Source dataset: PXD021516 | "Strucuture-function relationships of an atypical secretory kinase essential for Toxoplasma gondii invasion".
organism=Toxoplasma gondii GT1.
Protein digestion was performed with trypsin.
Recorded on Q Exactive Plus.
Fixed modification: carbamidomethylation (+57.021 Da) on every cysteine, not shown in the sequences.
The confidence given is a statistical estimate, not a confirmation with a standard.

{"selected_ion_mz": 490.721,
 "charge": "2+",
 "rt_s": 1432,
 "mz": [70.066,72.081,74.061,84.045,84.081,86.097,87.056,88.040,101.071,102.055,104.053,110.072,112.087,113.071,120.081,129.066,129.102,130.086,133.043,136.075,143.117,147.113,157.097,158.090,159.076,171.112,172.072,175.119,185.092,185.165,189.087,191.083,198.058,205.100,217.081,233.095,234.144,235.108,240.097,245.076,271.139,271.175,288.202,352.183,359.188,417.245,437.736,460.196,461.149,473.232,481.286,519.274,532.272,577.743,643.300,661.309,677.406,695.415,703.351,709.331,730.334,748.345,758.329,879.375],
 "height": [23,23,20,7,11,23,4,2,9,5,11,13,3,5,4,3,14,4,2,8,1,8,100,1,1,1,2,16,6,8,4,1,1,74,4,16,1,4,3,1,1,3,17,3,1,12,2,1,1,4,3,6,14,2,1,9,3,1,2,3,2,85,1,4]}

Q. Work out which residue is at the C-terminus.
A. Arginine [R].

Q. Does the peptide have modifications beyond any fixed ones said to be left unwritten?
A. No, none.

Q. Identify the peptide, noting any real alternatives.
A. TMSEDELR (very high)

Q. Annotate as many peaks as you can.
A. 748.35 y6, 205.10 a2, 86.10 imm L/I, 74.06 a1, 288.20 y2, 233.10 b2, 175.12 y1, 532.27 y4, 417.25 y3, 104.05 imm M, 661.31 y5, 84.05 imm E-H2O, 102.06 imm E, 189.09 internal SE-CO, 217.08 internal SE, 112.09 imm R-NH3, 271.18 y2-NH3, 730.33 y6-H2O, 88.04 imm D, 461.15 internal SEDE, 245.08 internal ED, 643.30 y5-H2O, 158.09 y1-NH3